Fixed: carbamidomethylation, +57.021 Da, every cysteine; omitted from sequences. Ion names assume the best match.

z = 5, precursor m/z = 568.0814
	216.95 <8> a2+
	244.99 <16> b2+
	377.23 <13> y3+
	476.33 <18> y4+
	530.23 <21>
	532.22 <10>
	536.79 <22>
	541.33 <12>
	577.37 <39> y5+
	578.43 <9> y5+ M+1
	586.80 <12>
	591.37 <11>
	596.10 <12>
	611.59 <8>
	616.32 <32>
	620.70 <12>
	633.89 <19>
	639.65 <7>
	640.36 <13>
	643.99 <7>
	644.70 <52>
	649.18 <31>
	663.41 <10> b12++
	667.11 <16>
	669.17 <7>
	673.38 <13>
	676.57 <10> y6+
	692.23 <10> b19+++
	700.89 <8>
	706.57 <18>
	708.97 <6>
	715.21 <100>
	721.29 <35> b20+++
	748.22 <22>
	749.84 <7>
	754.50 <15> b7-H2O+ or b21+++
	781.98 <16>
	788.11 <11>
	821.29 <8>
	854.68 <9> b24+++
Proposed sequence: DEIDVSIEKAQPHHLGSCGSVTVTKE
Certainty: 0.90
PTMs: only the fixed ones; Monoisotopic mass: 2835.3709 Da; Precursor error: -0.1 ppm; Matched intensity: 27%; Bond coverage: 8 of 25; From protein: Heat shock protein 60, mitochondrial (hsp60, Q09864); Protein positions: 334-359; Measured neutral mass: 2835.371 Da

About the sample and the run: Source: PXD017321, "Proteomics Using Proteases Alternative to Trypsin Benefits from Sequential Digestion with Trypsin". The biological source of the sample is Schizosaccharomyces pombe OY26. The study compares proteases alternative to trypsin (elastase, AspN, GluC, chymotrypsin, proteinase K), alone or in sequential digestion with trypsin, for protein identification and sequence coverage in fission yeast whole cell lysates. The runs deposited here are replicate digests of one lysate with AspN or GluC. Conditions of this sample: strain: oy26; material: whole cell lysate; extract: in-gel digest with AspN. The protein sample was treated with Asp-N for digestion. Peptides were fragmented with CID and the spectra were recorded on LTQ Orbitrap Elite. Fragment masses are of low resolution, good to about 0.5 m/z.